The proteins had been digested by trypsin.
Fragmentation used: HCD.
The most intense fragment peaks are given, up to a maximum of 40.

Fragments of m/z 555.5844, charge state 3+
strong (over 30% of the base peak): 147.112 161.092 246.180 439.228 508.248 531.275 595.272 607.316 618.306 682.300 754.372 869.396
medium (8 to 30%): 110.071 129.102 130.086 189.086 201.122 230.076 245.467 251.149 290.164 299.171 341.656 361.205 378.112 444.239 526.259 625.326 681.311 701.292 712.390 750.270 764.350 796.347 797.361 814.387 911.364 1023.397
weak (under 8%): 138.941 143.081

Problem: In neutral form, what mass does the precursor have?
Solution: 1663.731 Da; that is (m/z − 1.00728) times 3.

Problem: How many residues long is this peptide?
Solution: Its length is 15 residues.

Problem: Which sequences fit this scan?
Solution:
  TSLHSVEDNSSM(+15.99)DVK	99%

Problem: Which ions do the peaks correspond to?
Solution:
  110.071 immonium H
  129.102 y_1-H2O
  130.086 y_1-NH3
  147.112 y_1
  161.092 a_2
  189.086 b_2
  201.122 SL internal
  230.076 DN internal
  246.180 y_2
  251.149 LH internal
  341.656 y_6²⁺
  361.205 y_3
  439.228 b_4
  526.259 b_5
  531.275 y_5-CH4SO
  595.272 y_5
  607.316 b_6-H2O
  618.306 y_6-CH4SO
  625.326 b_6
  682.300 y_6
  754.372 b_7
  796.347 y_7
  869.396 b_8
  911.364 y_8
  1023.397 y_9-NH3

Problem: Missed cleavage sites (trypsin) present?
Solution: Missed sites: 0.

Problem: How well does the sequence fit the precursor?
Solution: The error is -2.7 ppm relative to the theoretical m/z of 555.5859.

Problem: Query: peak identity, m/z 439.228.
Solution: The m/z 439.228 peak is b_4, meaning the first 4 residues (TSLH), charge 1+.

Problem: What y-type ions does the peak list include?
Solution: y1, y2, y3, y5, y6, y7 and y8.